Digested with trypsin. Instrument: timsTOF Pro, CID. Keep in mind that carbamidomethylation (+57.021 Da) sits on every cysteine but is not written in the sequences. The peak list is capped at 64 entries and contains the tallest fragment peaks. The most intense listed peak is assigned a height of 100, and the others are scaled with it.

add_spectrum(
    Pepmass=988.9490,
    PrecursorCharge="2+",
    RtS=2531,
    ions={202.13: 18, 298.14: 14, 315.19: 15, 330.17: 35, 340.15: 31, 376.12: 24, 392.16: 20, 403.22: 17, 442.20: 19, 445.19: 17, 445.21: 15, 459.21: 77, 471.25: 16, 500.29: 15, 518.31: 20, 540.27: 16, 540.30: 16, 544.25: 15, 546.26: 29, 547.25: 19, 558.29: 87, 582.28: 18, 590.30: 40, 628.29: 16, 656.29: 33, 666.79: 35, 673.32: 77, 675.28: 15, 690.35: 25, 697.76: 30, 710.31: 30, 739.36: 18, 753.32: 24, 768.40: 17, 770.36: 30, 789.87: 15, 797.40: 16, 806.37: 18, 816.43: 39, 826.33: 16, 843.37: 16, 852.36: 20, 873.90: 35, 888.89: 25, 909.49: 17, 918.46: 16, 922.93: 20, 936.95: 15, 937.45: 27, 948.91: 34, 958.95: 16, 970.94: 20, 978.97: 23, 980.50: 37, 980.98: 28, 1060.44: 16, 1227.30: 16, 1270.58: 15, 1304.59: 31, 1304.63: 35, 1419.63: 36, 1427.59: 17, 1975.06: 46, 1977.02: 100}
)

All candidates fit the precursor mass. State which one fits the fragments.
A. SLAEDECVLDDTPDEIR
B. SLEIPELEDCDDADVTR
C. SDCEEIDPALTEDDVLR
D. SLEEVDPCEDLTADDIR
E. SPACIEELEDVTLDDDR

D = SLEEVDPCEDLTADDIR.

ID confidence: confident
Peak assignments: 690.35 y6; 918.46 y8; 1304.59 y11; 1419.63 y12; 710.31 y12^2; 888.89 y15^2; 330.17 b3; 459.21 b4; 558.29 b5; 770.36 b7; 673.32 y6-NH3; 540.27 b5-H2O